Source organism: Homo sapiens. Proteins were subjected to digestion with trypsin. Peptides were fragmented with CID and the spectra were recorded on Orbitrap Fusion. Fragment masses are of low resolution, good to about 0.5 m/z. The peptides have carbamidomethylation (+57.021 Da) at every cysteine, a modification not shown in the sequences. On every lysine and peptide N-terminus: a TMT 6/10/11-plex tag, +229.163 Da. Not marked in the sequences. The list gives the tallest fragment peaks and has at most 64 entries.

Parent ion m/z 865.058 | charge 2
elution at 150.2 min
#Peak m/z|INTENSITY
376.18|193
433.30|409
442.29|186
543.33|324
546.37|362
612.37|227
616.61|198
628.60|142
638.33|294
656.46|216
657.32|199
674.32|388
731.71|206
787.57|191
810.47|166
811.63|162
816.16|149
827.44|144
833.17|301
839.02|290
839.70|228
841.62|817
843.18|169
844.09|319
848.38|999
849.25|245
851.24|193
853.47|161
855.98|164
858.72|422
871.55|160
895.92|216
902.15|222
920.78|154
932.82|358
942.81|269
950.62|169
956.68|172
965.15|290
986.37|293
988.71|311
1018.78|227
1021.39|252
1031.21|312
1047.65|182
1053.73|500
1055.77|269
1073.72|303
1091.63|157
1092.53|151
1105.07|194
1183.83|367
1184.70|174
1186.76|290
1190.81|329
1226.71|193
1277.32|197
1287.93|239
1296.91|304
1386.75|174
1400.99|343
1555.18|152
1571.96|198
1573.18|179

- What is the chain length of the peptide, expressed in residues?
  The peptide is 12 residues long.

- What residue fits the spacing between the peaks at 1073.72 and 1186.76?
  It works out to 113.04, which fits leucine or isoleucine (L/I) (residue mass 113.08).

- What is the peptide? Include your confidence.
  1. VLTLSQAIQLGK (strong)

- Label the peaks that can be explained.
  y1+ = 376.18, y2+ = 433.30, b2+ = 442.29, b3+ = 543.33, y3+ = 546.37, a4+ = 628.60, b4-H2O+ = 638.33, b4+ or y4-H2O+ = 656.46, y4+ = 674.32, y5+ = 787.57, b6-H2O+ = 853.47, prec-H2O++ = 855.98, y6+ = 858.72, b6+ = 871.55, b7+ = 942.81, b8+ = 1055.77, y8+ = 1073.72, b9+ = 1183.83, b9+ isotope = 1184.70, y9+ = 1186.76, y10+ = 1287.93, b10+ = 1296.91, y11+ = 1400.99